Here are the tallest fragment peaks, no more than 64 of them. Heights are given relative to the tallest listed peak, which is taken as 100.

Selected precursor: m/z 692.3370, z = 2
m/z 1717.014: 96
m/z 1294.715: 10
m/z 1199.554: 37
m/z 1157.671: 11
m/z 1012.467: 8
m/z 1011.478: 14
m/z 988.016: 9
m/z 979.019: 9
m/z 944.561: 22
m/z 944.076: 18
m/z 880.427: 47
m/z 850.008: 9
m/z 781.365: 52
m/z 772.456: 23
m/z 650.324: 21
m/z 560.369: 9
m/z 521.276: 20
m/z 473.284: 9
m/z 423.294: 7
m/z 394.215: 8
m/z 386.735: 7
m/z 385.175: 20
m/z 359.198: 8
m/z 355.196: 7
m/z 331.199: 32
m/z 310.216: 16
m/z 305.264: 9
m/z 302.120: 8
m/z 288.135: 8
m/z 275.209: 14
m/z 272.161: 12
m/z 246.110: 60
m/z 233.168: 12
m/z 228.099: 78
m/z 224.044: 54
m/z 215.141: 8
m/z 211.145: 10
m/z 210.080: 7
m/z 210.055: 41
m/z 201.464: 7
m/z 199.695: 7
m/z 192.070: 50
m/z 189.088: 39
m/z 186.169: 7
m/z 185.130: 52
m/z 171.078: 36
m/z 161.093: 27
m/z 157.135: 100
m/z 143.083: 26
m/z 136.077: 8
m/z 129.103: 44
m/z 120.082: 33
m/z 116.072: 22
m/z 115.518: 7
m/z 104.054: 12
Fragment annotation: immonium M = 104.054, y1-H2O = 129.103, a2 = 157.135, b2 = 185.130, b3 = 272.161, b4-H2O = 355.196, y5 = 521.276, y6 = 650.324, y7 = 781.365, y8 = 880.427, y9 = 1011.478, y11 = 1199.554
Shortlist:
- ALSTMVMEGSMVK | confident
Modifications: none
Molecular formula: C57H102N14O19S3
Precursor error: -1.0 ppm
Cleavages seen: 7 of 12
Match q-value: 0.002
Protein's organism: Bacillus subtilis
Measured neutral mass: 1382.659 Da
Order taken from the database: A1-L2, G9-K13

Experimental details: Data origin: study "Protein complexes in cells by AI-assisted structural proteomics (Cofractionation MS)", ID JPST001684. The sample is from Bacillus subtilis subsp. subtilis str. 168. The peptides come from proteins digested with trypsin. Instrument: Q Exactive.